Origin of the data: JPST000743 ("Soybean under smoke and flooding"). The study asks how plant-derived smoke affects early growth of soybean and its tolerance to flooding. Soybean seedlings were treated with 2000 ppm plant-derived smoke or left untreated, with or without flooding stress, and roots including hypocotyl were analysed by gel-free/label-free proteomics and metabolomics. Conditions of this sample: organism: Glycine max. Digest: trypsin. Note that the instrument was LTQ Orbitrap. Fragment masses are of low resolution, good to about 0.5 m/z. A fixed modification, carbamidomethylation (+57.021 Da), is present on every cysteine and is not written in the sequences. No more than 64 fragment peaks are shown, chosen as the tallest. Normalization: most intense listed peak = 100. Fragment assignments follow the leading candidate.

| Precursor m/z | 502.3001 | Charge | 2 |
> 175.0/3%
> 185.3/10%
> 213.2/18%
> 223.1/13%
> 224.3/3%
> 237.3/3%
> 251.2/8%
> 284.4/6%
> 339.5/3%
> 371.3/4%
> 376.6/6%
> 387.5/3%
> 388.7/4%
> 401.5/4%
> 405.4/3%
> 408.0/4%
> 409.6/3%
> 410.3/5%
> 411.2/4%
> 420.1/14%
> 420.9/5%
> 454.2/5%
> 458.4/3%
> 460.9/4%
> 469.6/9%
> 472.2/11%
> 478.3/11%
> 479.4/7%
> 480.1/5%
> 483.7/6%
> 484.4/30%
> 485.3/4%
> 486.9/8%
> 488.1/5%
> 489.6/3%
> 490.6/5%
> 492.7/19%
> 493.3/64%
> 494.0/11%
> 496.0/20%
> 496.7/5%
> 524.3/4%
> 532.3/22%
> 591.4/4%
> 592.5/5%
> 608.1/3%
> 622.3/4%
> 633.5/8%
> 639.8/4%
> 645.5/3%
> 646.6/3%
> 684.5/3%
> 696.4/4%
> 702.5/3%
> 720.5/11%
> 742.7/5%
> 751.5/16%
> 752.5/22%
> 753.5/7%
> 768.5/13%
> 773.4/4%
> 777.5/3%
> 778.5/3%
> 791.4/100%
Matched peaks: {"y1": 175.0, "a2": 185.3, "b2": 213.2, "b4": 371.3, "b5-H2O": 454.2, "b5": 472.2, "p-H2O^2": 493.3, "y4": 532.3, "y5": 633.5, "y6": 720.5, "y7-H2O": 773.4, "y7": 791.4}
Best hit: LVASTPFIR
Confidence: 0.99
Precursor error: -0.6 ppm | Intensity explained: 42% | Bonds covered: 5 of 8 | Precursor neutral mass: 1002.586 Da